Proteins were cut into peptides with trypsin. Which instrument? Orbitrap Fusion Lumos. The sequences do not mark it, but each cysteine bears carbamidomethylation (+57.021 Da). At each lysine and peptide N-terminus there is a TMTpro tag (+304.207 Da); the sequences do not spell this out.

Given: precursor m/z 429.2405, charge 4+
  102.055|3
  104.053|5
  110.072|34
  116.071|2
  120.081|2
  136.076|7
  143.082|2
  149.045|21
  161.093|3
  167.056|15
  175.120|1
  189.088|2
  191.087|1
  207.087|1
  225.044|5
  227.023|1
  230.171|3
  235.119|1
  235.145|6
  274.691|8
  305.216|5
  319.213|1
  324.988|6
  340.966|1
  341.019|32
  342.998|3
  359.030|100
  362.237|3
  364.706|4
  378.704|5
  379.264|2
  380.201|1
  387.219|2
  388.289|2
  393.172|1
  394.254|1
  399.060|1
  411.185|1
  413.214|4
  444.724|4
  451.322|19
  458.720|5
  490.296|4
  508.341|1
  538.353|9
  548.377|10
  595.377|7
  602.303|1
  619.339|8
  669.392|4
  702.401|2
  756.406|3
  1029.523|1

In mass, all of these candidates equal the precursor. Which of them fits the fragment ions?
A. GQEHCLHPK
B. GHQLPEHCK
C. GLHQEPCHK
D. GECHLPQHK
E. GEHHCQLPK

Which one? A, GQEHCLHPK.

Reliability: confident, 99%
Annotation: 451.322 = y1; 548.377 = y2; 274.691 = y2++; 362.237 = b1; 490.296 = b2; 619.339 = b3; 756.406 = b4; 378.704 = b4++; 458.720 = b5++; 1029.523 = b6; 602.303 = b3-NH3; 411.185 = int. HCL; 102.055 = immonium E; 110.072 = immonium H; 305.216 = tag ion